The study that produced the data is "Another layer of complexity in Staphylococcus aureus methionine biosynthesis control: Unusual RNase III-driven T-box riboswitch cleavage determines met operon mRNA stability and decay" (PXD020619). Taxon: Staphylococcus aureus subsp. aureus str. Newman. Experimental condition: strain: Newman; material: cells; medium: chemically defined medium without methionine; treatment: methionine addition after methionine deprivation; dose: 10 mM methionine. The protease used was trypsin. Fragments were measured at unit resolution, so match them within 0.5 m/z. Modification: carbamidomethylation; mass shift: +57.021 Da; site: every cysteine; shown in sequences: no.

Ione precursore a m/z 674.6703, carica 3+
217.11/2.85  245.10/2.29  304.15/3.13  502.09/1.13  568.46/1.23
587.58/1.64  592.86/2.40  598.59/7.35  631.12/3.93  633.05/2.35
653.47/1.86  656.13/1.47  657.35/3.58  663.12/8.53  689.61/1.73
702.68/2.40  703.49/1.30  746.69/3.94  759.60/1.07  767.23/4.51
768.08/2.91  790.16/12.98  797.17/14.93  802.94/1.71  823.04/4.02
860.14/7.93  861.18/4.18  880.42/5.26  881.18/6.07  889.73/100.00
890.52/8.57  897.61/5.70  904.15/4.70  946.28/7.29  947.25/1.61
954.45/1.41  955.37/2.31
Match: MIGQTNLFDDVLKQDER [0.99]
Modifications: none; Formula: C86H140N24O30S; Theoretical neutral mass: 2020.9888 Da; Bond coverage: 6 of 16; Protein match: Uncharacterized protein (NWMN_1244, A0A0H3K8I0); Precursor neutral mass: 2020.989 Da
Peak assignments:
a2 217.11
b2 245.10
y2 304.15
y16(3+) 631.12
y10(2+) 633.05
y5-H2O 657.35
y12(2+) 746.69
y13(2+) 797.17
b15(2+) 860.14
y15-H2O(2+) 880.42
y15(2+) 889.73
y16(2+) 946.28